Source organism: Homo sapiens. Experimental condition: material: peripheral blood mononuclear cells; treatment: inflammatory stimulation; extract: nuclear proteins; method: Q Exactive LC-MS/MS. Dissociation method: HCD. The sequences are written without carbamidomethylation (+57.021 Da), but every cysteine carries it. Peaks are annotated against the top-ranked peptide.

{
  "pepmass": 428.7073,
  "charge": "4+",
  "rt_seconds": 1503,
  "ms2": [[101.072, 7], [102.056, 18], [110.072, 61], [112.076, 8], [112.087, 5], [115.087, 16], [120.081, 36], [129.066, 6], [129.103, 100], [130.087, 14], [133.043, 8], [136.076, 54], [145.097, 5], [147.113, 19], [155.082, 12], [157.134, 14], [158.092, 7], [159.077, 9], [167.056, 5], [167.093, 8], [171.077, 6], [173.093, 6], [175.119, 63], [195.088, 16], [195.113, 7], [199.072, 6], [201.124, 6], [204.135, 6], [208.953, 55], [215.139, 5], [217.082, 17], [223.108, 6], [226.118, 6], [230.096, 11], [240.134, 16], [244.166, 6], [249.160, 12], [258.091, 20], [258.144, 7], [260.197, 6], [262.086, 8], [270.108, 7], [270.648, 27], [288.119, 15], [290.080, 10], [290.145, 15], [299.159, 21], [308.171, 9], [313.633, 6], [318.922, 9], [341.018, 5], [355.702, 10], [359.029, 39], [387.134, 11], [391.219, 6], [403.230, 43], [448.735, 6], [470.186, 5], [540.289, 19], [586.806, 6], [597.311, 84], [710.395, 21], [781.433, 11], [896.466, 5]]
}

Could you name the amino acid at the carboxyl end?
R = arginine.

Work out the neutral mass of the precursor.
That works out to 1710.800 Da: (m/z − 1.00728) × 4.

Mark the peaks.
175.119 = y1 | 290.145 = y2 | 403.230 = y3 | 540.289 = y4 | 270.648 = y4++ | 597.311 = y5 | 299.159 = y5++ | 710.395 = y6 | 355.702 = y6++ | 781.433 = y7 | 391.219 = y7++ | 896.466 = y8 | 448.735 = y8++ | 258.091 = b2 | 387.134 = b3 | 158.092 = y1-NH3 | 313.633 = b5-H2O++ | 230.096 = a2 | 145.097 = internal AT-CO | 155.082 = internal AT-H2O | 167.093 = internal GH-CO | 173.093 = internal AT | 195.088 = internal GH | 199.072 = internal TD-H2O | 217.082 = internal TD | 240.134 = internal EK-H2O | 258.144 = internal EK | 262.086 = internal CE-CO | 270.108 = internal ATD-H2O | 288.119 = internal ATD | 290.080 = internal CE | 308.171 = internal IGH | 102.056 = imm. E | 110.072 = imm. H | 112.087 = imm. R-NH3 | 133.043 = imm. C(cam)

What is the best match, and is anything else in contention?
- PCEKEATDAIGHLDR	confident

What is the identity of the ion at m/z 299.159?
Assignment for m/z 299.159: y5++, i.e. the last 5 residues (GHLDR), charge 2+.

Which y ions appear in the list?
y1, y2, y3, y4, y5, y6, y7 and y8.

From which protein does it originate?
Interleukin enhancer-binding factor 3 (ILF3, Q12906), residues 294 to 308.

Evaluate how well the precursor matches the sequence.
theoretical_mz=428.7072; error=+0.3 ppm.